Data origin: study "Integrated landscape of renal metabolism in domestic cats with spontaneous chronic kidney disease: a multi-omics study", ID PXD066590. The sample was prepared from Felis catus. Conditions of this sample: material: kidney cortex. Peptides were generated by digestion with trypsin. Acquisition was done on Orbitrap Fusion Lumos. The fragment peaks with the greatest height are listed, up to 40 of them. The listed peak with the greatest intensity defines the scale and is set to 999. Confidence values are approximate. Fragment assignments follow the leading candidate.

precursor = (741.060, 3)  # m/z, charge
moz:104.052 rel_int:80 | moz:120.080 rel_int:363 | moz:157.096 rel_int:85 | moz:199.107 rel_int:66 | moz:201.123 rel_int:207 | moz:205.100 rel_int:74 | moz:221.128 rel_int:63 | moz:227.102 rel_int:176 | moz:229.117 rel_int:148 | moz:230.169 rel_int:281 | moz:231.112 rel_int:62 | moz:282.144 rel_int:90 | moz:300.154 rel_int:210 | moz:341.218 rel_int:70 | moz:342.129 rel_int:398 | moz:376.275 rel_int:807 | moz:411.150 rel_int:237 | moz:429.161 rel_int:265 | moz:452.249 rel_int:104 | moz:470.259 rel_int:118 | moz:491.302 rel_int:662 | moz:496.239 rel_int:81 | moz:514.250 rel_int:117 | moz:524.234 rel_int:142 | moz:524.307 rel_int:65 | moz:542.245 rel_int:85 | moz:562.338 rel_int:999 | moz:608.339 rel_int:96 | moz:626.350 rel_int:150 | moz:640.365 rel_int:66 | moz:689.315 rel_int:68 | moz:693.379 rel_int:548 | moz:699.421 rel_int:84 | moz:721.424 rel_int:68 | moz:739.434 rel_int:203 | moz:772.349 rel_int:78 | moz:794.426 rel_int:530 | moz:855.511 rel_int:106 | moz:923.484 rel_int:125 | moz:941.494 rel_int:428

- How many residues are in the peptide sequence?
  Length: 19 residues.

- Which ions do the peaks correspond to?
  {"y(1)": 376.28, "y(2)": 491.30, "y(3)": 562.34, "y(4)": 693.38, "y(5)": 794.43, "y(6)": 941.49, "b(2)": 229.12, "b(3)": 300.15, "b(5)": 470.26, "b(7)": 626.35, "b(8)": 739.43, "y(6)-H2O": 923.48, "b(3)-H2O": 282.14, "b(5)-H2O": 452.25, "b(7)-H2O": 608.34, "b(8)-H2O": 721.42, "a(2)": 201.12, "int GV": 157.10, "int PE-CO": 199.11, "int PE": 227.10, "int VALG": 341.22, "int PED": 342.13, "int PEDS": 429.16, "int PEDSI": 542.25, "int PEDSIF": 689.32, "M immonium": 104.05, "F immonium": 120.08, "cleaved tag": 230.17}

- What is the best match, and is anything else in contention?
  EVALGVGIPEDSIFTMADK[+229.1629] [0.99]

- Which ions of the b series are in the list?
  b2, b3, b5, b7 and b8.

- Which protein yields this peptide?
  Protein AMBP (AMBP, E1CJT2), residues 167 to 185.